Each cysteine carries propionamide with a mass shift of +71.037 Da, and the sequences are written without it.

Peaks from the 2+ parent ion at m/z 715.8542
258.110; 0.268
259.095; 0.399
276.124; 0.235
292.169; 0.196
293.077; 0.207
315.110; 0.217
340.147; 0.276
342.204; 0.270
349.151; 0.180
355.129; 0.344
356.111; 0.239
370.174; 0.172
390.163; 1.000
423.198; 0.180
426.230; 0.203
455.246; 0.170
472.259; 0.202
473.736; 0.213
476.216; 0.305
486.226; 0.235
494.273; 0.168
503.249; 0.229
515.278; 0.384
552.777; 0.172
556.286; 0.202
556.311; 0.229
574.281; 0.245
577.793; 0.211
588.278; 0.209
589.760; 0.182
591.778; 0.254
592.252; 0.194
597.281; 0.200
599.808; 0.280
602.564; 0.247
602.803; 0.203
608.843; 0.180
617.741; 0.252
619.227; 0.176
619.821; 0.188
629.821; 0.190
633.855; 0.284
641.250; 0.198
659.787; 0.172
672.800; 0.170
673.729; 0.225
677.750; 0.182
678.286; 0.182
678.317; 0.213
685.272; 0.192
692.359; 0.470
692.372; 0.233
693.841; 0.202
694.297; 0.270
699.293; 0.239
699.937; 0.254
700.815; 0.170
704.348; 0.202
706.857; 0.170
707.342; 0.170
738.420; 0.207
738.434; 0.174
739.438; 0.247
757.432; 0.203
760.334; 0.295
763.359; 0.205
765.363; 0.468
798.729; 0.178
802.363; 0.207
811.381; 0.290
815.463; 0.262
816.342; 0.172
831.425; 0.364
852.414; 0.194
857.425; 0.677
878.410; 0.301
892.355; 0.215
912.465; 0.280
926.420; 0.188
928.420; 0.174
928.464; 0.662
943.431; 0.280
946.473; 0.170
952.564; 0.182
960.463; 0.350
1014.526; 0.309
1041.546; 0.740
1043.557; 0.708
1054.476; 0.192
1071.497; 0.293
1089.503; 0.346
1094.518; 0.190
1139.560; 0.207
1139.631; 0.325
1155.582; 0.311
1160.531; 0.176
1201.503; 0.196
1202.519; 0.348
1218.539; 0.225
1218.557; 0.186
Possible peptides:
* VLEEEKEAINQE, 99%
Calculated mass: 1429.6937 Da; Intensity explained: 29%; Bonds covered: 8 of 11; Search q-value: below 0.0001; Organism: Homo sapiens; Precursor neutral mass: 1429.694 Da; Specificity: one end was not made by the enzyme
Interpreted peaks: 276.124 is y2 | 390.163 is y3 | 503.249 is y4 | 574.281 is y5 | 831.425 is y7 | 960.463 is y8 | 1089.503 is y9 | 1218.557 is y10 | 342.204 is b3 | 857.425 is b7 | 928.464 is b8 | 1041.546 is b9 | 1155.582 is b10 | 258.110 is y2-18 | 259.095 is y2-17 | 486.226 is y4-17 | 943.431 is y8-17 | 1071.497 is y9-18 | 1201.503 is y10-17 | 706.857 is parent-18(2+) | 707.342 is parent-17(2+)

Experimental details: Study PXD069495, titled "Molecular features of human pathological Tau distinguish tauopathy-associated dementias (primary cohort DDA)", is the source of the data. The sample was prepared from Homo sapiens. Recorded for this sample: material: cerebral cortex; clinical group: chronic traumatic encephalopathy; extract: sarkosyl-insoluble fraction. Protein digestion was performed with trypsin. The instrument was timsTOF Pro.